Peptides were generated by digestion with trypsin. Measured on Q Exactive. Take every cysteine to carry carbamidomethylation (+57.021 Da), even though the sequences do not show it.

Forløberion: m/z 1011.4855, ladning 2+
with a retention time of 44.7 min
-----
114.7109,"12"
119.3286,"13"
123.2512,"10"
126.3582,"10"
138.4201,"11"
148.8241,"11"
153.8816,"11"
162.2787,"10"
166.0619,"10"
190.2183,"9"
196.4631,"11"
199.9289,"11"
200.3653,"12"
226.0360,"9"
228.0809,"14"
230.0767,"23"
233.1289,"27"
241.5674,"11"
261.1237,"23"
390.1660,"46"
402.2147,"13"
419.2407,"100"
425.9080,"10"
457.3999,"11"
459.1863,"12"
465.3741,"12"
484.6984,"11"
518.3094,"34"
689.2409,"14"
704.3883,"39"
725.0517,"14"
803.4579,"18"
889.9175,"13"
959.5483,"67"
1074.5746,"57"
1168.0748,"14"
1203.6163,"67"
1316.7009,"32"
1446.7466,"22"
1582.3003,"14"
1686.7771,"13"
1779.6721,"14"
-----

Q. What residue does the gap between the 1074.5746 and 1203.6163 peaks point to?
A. The match is glutamate (E): gap 129.0417, residue mass 129.0426.

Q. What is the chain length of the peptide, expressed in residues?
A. It contains 17 residues.

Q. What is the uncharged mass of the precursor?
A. 2020.956 Da, i.e. (m/z − 1.00728) × 2.

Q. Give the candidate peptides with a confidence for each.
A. DNSPYEIEN(+0.98)GVVWVPFR
Conf.: near certain

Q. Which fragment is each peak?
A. 419.2407 = y3; 518.3094 = y4; 704.3883 = y5; 803.4579 = y6; 959.5483 = y8; 1074.5746 = y9; 1203.6163 = y10; 1316.7009 = y11; 230.0767 = b2; 402.2147 = y3-NH3; 689.2409 = b6-NH3; 233.1289 = int(PY-CO); 261.1237 = int(PY); 390.1660 = int(PYE)